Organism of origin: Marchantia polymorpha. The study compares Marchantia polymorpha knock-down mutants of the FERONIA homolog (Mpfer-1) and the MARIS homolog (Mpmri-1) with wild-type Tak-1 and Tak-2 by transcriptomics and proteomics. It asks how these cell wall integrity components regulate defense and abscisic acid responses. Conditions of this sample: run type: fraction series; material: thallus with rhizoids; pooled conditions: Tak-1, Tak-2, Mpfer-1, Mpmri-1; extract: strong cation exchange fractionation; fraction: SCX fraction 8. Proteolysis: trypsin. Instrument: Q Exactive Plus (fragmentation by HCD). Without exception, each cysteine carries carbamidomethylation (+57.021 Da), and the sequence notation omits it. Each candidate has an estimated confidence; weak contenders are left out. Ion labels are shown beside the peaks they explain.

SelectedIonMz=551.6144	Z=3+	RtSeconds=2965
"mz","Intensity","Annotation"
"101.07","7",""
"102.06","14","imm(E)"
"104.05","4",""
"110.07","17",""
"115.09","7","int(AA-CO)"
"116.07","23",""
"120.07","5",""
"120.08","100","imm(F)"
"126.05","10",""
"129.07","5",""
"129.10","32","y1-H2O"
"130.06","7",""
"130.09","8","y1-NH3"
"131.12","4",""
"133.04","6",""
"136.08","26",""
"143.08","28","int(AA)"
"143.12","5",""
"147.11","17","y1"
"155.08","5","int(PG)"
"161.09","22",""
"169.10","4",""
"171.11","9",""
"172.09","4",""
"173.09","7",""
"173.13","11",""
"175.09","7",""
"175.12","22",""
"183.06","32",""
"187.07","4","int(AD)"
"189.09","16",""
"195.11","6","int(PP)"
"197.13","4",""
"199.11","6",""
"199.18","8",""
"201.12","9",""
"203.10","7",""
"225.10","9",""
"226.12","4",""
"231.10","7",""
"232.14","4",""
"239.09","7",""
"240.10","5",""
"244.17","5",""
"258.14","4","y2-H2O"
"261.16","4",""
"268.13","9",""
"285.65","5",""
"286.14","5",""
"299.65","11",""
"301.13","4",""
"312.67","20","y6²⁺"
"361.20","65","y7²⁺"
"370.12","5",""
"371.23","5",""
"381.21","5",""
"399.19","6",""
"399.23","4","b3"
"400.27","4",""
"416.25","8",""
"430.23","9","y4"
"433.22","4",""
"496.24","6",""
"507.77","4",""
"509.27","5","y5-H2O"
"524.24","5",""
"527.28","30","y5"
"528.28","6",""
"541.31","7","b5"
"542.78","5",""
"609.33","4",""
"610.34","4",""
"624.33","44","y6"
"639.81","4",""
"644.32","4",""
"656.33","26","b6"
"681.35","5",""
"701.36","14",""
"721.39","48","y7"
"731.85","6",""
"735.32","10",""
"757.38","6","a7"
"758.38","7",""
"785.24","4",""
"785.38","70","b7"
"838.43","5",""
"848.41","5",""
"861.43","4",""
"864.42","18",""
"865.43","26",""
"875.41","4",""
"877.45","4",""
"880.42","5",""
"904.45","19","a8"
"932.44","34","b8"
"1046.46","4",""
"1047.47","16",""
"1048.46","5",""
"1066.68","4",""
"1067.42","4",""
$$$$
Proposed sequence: LREAADEFPPPPGEK - 99%
Modifications: none
Error: +0.5 ppm
Matched intensity: 51%
Backbone bonds with an ion: 9 of 14
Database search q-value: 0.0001
Precursor neutral mass: 1651.821 Da
Residues whose order the peaks leave open: L1-E3, P12-E14